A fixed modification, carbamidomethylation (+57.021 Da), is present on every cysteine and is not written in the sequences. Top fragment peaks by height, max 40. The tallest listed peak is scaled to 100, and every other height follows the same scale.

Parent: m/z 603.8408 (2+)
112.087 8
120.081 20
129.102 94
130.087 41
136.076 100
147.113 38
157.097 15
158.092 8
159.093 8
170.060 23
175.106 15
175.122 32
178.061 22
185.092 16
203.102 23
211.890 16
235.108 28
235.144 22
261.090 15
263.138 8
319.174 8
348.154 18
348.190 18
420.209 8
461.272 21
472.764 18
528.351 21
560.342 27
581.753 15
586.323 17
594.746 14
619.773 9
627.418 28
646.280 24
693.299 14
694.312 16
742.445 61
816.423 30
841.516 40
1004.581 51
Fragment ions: {"y1": 147.113, "y5": 528.351, "y6": 627.418, "y7": 742.445, "y8": 841.516, "y9": 1004.581, "b2": 203.102, "y1-H2O": 129.102, "y1-NH3": 130.087, "b2-H2O": 185.092, "b3-H2O": 348.154, "a2": 175.106, "internal-VG": 157.097, "internal-YV-CO": 235.144, "internal-YV": 263.138, "immonium Y": 136.076}
Sequence: TTYVDVGPVKK
Assignment confidence: secure
Not ruled out: none
Modifications: none; Monoisotopic mass: 1205.6656 Da; Precursor mass error: +1.2 ppm; Backbone bonds with an ion: 6 of 10

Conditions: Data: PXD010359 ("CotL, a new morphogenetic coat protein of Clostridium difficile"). organism=Clostridioides difficile 630. Sample conditions: strain: 630; material: spores; extract: total spore proteins, urea 8 M. Protein cleavage by trypsin. Run on Q Exactive HF, fragmented with HCD.